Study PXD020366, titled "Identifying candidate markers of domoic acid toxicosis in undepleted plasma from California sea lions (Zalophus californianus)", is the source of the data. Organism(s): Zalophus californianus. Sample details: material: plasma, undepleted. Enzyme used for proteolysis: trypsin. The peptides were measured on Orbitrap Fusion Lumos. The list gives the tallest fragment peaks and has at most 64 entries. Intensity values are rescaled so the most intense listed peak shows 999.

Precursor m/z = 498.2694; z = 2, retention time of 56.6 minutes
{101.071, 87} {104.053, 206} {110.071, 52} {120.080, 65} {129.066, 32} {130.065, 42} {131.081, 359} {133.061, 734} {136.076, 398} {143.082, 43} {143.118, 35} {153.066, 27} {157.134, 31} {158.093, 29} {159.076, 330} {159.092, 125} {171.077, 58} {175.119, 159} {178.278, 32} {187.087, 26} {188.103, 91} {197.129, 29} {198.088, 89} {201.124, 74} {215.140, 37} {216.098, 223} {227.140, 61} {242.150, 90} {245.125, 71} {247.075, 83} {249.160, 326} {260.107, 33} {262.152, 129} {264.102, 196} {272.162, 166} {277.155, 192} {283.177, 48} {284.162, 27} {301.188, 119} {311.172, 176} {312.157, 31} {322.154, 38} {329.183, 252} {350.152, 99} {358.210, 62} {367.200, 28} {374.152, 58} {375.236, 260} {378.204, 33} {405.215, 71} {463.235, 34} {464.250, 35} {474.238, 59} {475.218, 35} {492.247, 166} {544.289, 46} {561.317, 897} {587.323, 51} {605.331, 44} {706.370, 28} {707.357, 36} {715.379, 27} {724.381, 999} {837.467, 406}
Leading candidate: SALYWLSR - very high, 99%
Modifications: none | Chemical formula: C47H70N12O12 | Calculated monoisotopic mass: 994.5236 Da | Mass error: +0.6 ppm | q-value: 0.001 | Species: Zalophus californianus | Observed mass: 994.524 Da | Termini: one end was not made by the enzyme | Order not fixed by the main ion series: S1-A2
Matched peaks: 175.12 (y1) | 262.15 (y2) | 375.24 (y3) | 561.32 (y4) | 724.38 (y5) | 837.47 (y6) | 159.08 (b2) | 272.16 (b3) | 158.09 (y1-NH3) | 245.13 (y2-NH3) | 358.21 (y3-NH3) | 544.29 (y4-NH3) | 706.37 (y5-H2O) | 707.36 (y5-NH3) | 131.08 (a2) | 201.12 (internal-LS) | 249.16 (internal-LY-CO) | 277.16 (internal-LY) | 322.15 (internal-YW-CO) | 350.15 (internal-YW) | 463.24 (internal-LYW) | 136.08 (immonium Y) | 159.09 (immonium W)